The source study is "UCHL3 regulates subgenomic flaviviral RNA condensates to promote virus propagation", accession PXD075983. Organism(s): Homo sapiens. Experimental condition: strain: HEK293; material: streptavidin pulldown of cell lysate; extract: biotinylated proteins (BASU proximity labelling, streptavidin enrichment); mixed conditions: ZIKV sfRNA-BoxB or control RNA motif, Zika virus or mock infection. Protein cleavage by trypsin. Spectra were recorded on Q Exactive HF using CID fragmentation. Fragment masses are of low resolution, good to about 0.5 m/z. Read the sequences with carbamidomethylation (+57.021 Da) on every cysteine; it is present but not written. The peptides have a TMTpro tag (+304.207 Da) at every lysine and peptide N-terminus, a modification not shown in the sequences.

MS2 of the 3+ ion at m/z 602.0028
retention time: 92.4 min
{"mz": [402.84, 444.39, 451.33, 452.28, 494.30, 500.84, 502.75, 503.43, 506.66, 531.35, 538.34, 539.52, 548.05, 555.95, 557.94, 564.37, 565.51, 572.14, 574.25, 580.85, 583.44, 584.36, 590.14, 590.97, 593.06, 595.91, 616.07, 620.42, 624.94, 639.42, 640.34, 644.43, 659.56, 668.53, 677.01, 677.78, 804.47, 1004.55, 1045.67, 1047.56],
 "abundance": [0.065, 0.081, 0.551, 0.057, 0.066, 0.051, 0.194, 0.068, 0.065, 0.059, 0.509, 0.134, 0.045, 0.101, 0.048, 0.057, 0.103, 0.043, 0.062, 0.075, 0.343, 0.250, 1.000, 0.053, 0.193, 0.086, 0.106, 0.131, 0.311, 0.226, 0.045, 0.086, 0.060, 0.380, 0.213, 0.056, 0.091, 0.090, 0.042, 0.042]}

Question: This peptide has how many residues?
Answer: Number of residues: 10.

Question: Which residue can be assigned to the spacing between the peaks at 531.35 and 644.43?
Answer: The distance between the peaks is 113.08, which fits the residue mass of leucine or isoleucine (L/I), 113.08.

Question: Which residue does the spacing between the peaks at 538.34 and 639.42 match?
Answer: The residue mass of threonine (T) is 101.05, which matches the gap of 101.08.

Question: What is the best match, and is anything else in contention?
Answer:
#1 LILCCNSTSK: 99%

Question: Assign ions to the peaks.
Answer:
451.33	y1
538.34	y2
639.42	y3
500.84	y6²⁺
580.85	y7²⁺
531.35	b2
644.43	b3
804.47	b4
583.44	b7²⁺
574.25	b7-H2O²⁺
624.94	b8-H2O²⁺
668.53	b9-H2O²⁺
503.43	a2
595.91	parent-H2O³⁺
452.28	y1 isotope
539.52	y2 isotope
640.34	y3 isotope